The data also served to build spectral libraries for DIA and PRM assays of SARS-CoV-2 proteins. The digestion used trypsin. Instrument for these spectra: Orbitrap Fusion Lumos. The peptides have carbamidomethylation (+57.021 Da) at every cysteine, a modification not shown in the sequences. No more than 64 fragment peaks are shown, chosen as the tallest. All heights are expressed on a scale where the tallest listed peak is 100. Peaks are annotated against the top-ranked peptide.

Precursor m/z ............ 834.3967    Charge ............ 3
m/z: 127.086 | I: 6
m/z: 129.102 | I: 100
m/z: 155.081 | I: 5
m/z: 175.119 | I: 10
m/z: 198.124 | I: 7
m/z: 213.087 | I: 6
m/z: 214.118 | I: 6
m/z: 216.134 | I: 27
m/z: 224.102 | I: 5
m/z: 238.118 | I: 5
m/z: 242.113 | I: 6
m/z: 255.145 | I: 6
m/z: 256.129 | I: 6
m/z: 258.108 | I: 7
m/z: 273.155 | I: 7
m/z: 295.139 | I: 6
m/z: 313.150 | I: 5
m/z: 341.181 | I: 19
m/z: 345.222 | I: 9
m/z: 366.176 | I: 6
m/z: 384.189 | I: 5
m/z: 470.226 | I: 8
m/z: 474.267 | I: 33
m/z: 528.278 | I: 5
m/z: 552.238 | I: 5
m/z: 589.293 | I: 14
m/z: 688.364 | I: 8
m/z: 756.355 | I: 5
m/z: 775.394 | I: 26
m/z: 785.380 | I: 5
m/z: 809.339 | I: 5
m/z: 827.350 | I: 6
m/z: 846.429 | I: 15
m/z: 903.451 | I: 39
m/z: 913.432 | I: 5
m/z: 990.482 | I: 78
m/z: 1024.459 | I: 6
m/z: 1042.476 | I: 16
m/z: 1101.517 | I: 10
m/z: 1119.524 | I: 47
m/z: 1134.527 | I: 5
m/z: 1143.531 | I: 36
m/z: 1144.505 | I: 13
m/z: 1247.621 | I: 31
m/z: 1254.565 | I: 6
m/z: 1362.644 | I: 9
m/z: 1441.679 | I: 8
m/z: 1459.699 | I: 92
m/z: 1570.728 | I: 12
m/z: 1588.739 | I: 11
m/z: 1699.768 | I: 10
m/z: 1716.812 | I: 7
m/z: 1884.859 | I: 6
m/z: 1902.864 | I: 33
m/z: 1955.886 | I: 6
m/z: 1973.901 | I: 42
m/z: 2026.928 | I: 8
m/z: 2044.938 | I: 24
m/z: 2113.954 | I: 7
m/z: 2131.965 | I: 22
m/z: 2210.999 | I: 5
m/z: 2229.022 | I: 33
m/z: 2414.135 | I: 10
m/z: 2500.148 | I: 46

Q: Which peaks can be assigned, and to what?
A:
- 175.12: y1 +R
- 345.22: y3 +VA
- 474.27: y4 +E
- 589.29: y5 +D
- 688.36: y6 +V
- 775.39: y7 +S
- 846.43: y8 +A
- 903.45: y9 +G
- 990.48: y10 +S
- 1119.52: y11 +E
- 1247.62: y12 +K
- 1362.64: y13 +D
- 1459.70: y14 +P
- 1588.74: y15 +E
- 1716.81: y16 +Q
- 1902.86: y18 +GE
- 1973.90: y19 +A
- 2044.94: y20 +A
- 2131.97: y21 +S
- 2229.02: y22 +P
- 1143.53: y23++ +G
- 2414.14: y24 +K
- 216.13: b2 +SK
- 273.16: b3 +G
- 528.28: b6 +PSA
- 785.38: b9 +AGE
- 913.43: b10 +Q
- 1042.48: b11 +E
- 1254.57: b13 +PD
- 756.36: b15++ +KE
- 1101.52: y11-H2O
- 1441.68: y14-H2O
- 1570.73: y15-H2O
- 1699.77: y16-NH3
- 1884.86: y18-H2O
- 1955.89: y19-H2O
- 2026.93: y20-H2O
- 2113.95: y21-H2O
- 2211.00: y22-H2O
- 1134.53: y23-H2O++
- 198.12: b2-H2O
- 255.15: b3-H2O
- 256.13: b3-NH3
- 384.19: b9-H2O++
- 1024.46: b11-H2O
- 127.09: internal GP-CO
- 155.08: internal GP
- 213.09: internal PD
- 224.10: internal GPS-H2O
- 242.11: internal GPS
- 258.11: internal EQ
- 313.15: internal GPSA
- 341.18: internal PDK
- 470.23: internal EPDK

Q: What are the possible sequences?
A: SKGPSAAGEQEPDKESGASVDEVAR [confident]

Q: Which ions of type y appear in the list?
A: y1, y3, y4, y5, y6, y7, y8, y9, y10, y11, y12, y13, y14, y15, y16, y18, y19, y20, y21, y22, y23 and y24.

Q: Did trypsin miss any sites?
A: Total missed: 2 (after K2 and K14).

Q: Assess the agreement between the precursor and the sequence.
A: With a calculated m/z of 834.3965, the error comes to +0.2 ppm.